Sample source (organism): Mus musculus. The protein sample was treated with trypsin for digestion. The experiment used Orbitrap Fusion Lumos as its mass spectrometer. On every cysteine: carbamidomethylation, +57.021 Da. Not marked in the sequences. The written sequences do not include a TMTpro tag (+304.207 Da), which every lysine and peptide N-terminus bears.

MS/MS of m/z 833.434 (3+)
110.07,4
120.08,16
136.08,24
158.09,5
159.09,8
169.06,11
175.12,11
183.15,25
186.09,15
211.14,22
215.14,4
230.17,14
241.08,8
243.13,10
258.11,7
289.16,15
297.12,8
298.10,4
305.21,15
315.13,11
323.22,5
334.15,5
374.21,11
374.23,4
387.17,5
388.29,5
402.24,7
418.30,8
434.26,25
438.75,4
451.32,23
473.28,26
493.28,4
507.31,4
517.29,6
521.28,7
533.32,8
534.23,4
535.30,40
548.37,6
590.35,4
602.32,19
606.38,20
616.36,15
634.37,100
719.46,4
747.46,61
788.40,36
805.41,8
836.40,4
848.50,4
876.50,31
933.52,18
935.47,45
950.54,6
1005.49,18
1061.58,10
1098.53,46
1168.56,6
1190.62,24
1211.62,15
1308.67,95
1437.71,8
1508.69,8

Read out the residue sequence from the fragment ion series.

The precursor m/z of 833.434 at charge 3+ translates to a neutral mass of 2497.280 Da.

The y series goes from the C-terminus, and its starting value is water plus a proton (19.018):
y1 175.12: +156.10 = R
y 289.16: +114.04 = tentatively N, or G + G
y 402.24: +113.08 = L/I
y 473.28: +71.04 = A
y 602.32: +129.04 = E
y 788.40: +186.08 = W
y 935.47: +147.07 = F
y 1098.53: +163.06 = Y
y 1211.62: +113.09 = L/I
y 1308.67: +97.05 = P
y 1437.71: +129.04 = E
Going from the last y ion to the whole peptide (MH+): 1060.58 = unidentified residues

b-ion ladder, read starting at the N-terminus, from a single proton (1.007):
b1 434.26: +433.25 = E with the terminal +304.21
b2 535.30: +101.04 = T
b3 634.37: +99.07 = V
b4 747.46: +113.09 = L/I
b5 876.50: +129.04 = E
b6 933.52: +57.02 = G
b7 1061.58: +128.06 = Q
b8 1190.62: +129.04 = E

Together the steps give ETVLEGQEPLYFWEAL[114.04]R, with each open stretch written as its mass. I and L are not distinguished.

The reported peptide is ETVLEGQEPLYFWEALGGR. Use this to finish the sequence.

GG weighs 114.043, for the gap of 114.04.
Calculated mass 2497.281 Da; observed 2497.280 Da.

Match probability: 99%
Assignments: 120.08: imm(F), 136.08: imm(Y), 158.09: y1-NH3, 159.09: imm(W), 175.12: y1, 183.15: int. PL-CO, 186.09: int. GQ, 211.14: int. PL, 215.14: int. LE-CO, 243.13: int. LE, 258.11: int. QE, 289.16: y3, 297.12: int. EGQ-H2O, 305.21: cleaved tag, 315.13: int. EGQ, 334.15: int. FW, 374.21: int. PLY, 387.17: int. WEA, 402.24: y4, 434.26: b1, 473.28: y5, 507.31: a2, 517.29: b2-H2O, 521.28: int. PLYF, 534.23: int. FWEA, 535.30: b2, 602.32: y6, 606.38: a3, 616.36: b3-H2O, 634.37: b3, 719.46: a4, 747.46: b4, 788.40: y7, 836.40: int. PLYFWE, 848.50: a5, 876.50: b5, 933.52: b6, 935.47: y8, 1061.58: b7, 1098.53: y9, 1190.62: b8, 1211.62: y10, 1308.67: y11, 1437.71: y12